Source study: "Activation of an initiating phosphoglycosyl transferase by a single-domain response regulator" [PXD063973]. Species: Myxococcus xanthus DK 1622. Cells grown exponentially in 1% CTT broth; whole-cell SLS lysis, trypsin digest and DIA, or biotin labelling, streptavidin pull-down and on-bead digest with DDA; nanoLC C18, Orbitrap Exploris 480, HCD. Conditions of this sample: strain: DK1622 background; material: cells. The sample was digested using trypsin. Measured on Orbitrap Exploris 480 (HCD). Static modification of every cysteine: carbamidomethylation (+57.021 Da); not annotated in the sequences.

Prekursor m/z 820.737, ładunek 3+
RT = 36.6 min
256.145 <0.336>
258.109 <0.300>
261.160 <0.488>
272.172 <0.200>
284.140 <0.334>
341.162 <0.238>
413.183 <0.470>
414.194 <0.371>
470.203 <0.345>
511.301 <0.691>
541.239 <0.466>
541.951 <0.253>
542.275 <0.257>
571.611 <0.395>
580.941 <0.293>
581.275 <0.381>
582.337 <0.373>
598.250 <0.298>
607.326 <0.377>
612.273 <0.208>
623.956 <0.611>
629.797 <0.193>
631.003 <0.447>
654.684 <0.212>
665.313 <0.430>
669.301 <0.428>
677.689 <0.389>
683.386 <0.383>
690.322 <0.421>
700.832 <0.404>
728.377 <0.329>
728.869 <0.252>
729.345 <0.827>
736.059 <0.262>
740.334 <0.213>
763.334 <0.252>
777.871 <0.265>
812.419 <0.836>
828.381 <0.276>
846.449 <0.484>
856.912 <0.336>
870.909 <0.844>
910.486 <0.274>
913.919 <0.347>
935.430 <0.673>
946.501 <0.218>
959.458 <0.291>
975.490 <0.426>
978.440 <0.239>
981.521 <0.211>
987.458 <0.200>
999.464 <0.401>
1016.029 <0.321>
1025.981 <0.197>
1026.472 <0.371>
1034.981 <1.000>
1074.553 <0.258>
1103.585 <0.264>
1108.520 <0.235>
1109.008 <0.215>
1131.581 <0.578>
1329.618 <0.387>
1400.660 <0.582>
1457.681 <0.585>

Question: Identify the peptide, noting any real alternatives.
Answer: {"IEGNPDHPVNQGAAGPWEQAFLL": 0.99}

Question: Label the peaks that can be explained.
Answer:
- y10, 1131.581
- y18++, 975.490
- b4, 414.194
- b7, 763.334
- b9, 959.458
- b12++, 629.797
- b13, 1329.618
- b13++, 665.313
- b14, 1400.660
- b14++, 700.832
- b15, 1457.681
- b15++, 729.345
- b16++, 777.871
- b17++, 870.909
- b18++, 935.430
- b19++, 999.464
- b20++, 1034.981
- b21++, 1108.520
- b20-H2O++, 1025.981
- b20-NH3++, 1026.472
- internal GPW, 341.162
- internal PWE, 413.183
- internal GPWE, 470.203
- internal PWEQ, 541.239

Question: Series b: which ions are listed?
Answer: b4, b7, b9, b12, b13, b14, b15, b16, b17, b18, b19, b20 and b21.

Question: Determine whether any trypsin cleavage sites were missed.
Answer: No site was missed.

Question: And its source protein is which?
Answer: Molybdopterin oxidoreductase, iron-sulfur binding subunit (MXAN_6079, Q1CZF9), residues 160 to 182.

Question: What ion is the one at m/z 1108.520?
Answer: At m/z 1108.520 the ion is b21++, which denotes the first 21 residues (IEGNPDHPVNQGAAGPWEQAF), charge 2+.